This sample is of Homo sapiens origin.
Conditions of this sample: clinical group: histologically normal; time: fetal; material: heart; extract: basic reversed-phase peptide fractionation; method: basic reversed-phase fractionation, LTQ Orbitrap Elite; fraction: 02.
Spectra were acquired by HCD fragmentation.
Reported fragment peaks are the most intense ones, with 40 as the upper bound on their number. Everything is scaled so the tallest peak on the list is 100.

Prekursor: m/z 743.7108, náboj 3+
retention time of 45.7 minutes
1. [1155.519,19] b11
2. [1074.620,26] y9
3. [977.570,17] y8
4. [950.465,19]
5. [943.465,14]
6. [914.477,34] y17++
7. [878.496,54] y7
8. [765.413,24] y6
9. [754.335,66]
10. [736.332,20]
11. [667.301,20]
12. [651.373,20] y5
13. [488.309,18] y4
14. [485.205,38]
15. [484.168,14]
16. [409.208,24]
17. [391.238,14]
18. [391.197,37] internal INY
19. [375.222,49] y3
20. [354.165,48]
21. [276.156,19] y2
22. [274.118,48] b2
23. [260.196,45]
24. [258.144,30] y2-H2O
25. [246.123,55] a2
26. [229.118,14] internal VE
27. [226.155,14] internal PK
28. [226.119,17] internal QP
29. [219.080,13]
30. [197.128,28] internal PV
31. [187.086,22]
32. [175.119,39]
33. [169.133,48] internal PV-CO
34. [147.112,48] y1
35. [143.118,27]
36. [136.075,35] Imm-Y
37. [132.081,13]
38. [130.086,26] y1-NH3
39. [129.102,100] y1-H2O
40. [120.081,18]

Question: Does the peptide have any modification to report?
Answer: No, none to report.

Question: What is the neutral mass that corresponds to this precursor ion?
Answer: 2228.111 Da, the result of (m/z minus 1.00728) times 3.

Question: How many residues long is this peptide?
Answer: 20 amino acid residues.

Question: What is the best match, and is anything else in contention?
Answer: SWQPPKDDGGSPVINYIVEK
Probability correct: 99%

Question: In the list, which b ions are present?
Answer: b2 and b11.

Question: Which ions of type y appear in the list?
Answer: y1, y2, y3, y4, y5, y6, y7, y8, y9 and y17.